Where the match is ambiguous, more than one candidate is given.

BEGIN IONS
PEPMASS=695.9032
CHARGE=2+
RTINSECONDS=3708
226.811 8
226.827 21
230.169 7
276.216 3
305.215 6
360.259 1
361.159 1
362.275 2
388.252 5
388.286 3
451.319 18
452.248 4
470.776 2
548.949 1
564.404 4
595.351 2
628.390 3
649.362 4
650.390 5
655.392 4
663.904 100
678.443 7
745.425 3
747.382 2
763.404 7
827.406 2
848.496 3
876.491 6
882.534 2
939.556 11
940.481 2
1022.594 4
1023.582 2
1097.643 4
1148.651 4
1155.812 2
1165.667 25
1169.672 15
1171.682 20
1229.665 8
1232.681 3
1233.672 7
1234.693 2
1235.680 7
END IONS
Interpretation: [TMTpro]-M[Oxidation]GGFNLK[TMTpro] - high, 90%
Modified residues: a TMTpro tag on the N-terminus, oxidation on M1 and a TMTpro tag on K7
Elemental formula: C50[13C]14H105N11[15N]4O16S
Calculated mass: 1389.7936 Da
Precursor error: -1.2 ppm
Share of listed intensity explained: 49%
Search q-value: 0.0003
Stretches of unproven order: G3-F4
Explained peaks: precursor-CH4SO^2+ 663.904, y1 451.319, y6 939.556, y3 678.443, b5-CH4SO 763.404, cleaved tag 305.215, b6-CH4SO 876.491, b4-CH4SO 649.362, y2 564.404, b1 452.248, b5 827.406, y5 882.534, b6 940.481

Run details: Enzyme used for proteolysis: trypsin. Mass spectrometer: Orbitrap Fusion Lumos.